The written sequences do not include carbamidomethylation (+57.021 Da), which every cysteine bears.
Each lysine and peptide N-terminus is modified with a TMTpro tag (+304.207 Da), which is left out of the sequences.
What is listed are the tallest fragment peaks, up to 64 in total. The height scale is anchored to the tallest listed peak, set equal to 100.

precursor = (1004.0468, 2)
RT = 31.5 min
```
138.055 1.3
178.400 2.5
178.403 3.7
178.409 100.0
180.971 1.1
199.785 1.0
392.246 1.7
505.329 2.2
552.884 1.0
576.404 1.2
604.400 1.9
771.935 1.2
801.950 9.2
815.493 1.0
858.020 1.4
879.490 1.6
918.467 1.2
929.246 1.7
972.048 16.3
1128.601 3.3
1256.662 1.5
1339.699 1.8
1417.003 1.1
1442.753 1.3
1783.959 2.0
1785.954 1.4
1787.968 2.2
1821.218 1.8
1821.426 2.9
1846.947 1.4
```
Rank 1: SLVM[+15.9949]QPISQSQAEIR
Certainty: fairly confident
Competing matches: n/a
Modified residues: oxidation on M4
Molecular formula: C79[13C]7H148N22[15N]2O28S
Mass error: -0.0 ppm
Protein match: Putative pre-mRNA-splicing factor ATP-dependent RNA helicase DHX32 (DHX32, Q7L7V1)
Residues: 374-388
Observed mass: 2006.079 Da
Peptide ends: one end was not made by the enzyme
Peaks accounted for:
m/z 918.467: y8
m/z 1128.601: y10
m/z 1256.662: y11
m/z 392.246: b1
m/z 505.329: b2
m/z 604.400: b3
m/z 879.490: b5
m/z 1339.699: y12-CH4SO
m/z 815.493: b5-CH4SO
m/z 576.404: a3
m/z 972.048: precursor-CH4SO++

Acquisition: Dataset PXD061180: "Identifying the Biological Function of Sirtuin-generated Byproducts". Sampled organism(s): Homo sapiens. Sample conditions: strain: HCT116; material: cell lysate; extract: soluble fraction after 48-58 °C heat gradient; multiplexed treatments: water control, O-acetyl-ADP-ribose, ADP-ribose, nicotinamide, NAD, AMP (1 mM each). Proteins were subjected to digestion with trypsin. Run on Orbitrap Fusion Lumos, fragmented with HCD.